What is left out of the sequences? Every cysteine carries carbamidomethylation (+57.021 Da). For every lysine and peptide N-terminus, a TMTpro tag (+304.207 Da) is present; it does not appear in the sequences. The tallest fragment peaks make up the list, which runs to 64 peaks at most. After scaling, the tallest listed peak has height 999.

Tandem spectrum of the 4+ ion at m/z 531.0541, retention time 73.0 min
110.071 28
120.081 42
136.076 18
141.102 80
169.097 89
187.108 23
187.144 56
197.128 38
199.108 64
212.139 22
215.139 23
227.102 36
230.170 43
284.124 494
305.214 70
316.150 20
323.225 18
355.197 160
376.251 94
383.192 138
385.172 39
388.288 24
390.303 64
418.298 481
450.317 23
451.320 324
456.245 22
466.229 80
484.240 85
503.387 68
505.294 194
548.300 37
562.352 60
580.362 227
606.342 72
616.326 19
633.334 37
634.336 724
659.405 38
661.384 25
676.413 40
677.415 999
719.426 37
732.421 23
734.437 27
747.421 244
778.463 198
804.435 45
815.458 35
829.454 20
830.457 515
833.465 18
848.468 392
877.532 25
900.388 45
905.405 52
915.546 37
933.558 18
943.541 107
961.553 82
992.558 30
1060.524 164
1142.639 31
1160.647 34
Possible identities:
1. AEEITIPADVTPEK (99%)
Mods: only the fixed ones; Chemical formula: C82[13C]14H159N17[15N]4O31; Calculated monoisotopic mass: 2120.1862 Da; Precursor error: +0.5 ppm; Share of listed intensity explained: 76%; Source protein: Mitochondrial Rho GTPase 2 (Rhot2, Q7TSA0); Neutral mass: 2120.187 Da; Order not fixed by the main ion series: P7-A8
Fragment assignments: 141.102 = PA-CO internal | 169.097 = PA internal | 187.144 = IT-CO internal | 197.128 = IT-H2O internal | 199.108 = TP internal | 215.139 = IT internal | 227.102 = PE internal | 284.124 = PAD internal | 305.214 = tag ion | 316.150 = DVT internal | 376.251 = b1 | 383.192 = PADV internal | 451.320 = y1 | 484.240 = PADVT internal | 505.294 = b2 | 562.352 = y2-H2O | 580.362 = y2 | 606.342 = a3 | 616.326 = b3-H2O | 634.336 = b3 | 659.405 = y3-H2O | 677.415 = y3 | 719.426 = a4 | 747.421 = b4 | 778.463 = y4 | 830.457 = b5-H2O | 848.468 = b5 | 877.532 = y5 | 933.558 = a6 | 943.541 = b6-H2O | 961.553 = b6 | 992.558 = y6 | 1142.639 = y8-H2O | 1160.647 = y8

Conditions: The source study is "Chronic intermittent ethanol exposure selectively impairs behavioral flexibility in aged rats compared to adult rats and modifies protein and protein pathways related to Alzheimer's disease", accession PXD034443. Species of origin: Rattus norvegicus. Sample conditions: material: hippocampus; time: young adult (8 weeks old at start); tmt mix: ethanol gavage and water gavage rats; fraction: 16. The proteins underwent trypsin digestion. Instrument: Q Exactive HF.